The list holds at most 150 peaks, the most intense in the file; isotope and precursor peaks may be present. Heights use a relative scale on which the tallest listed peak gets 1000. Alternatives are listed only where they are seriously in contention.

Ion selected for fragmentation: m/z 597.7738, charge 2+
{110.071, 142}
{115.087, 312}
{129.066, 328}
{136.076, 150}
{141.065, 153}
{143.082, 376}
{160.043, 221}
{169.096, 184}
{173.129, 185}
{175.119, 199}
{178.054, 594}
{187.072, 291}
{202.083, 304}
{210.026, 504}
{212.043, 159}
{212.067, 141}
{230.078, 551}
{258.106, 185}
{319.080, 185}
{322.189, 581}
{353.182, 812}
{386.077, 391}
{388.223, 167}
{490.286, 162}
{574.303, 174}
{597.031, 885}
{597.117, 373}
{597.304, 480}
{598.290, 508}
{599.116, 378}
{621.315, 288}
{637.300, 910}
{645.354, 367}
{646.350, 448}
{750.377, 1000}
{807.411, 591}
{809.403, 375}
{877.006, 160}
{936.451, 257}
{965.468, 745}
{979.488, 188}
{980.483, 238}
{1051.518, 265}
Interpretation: NDSQIEADFR
Probability correct: 99%
Other candidates: none
Modified residues: none
Formula: C49H75N15O20
Calculated monoisotopic mass: 1193.5313 Da
Explained intensity: 28%
Backbone bonds with an ion: 5 of 9
Species: Homo sapiens
Termini: one end was not made by the enzyme
Fragment ions: 175.12 = y1, 322.19 = y2, 637.30 = y5, 750.38 = y6, 965.47 = y8, 230.08 = b2, 212.07 = b2-18, 202.08 = a2

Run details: The material is from Homo sapiens. The peptides result from digestion with trypsin. MS/MS acquired on LTQ Orbitrap Elite. The peak lists were processed by MaxQuant, which moves fragments of known charge to their 1+ m/z.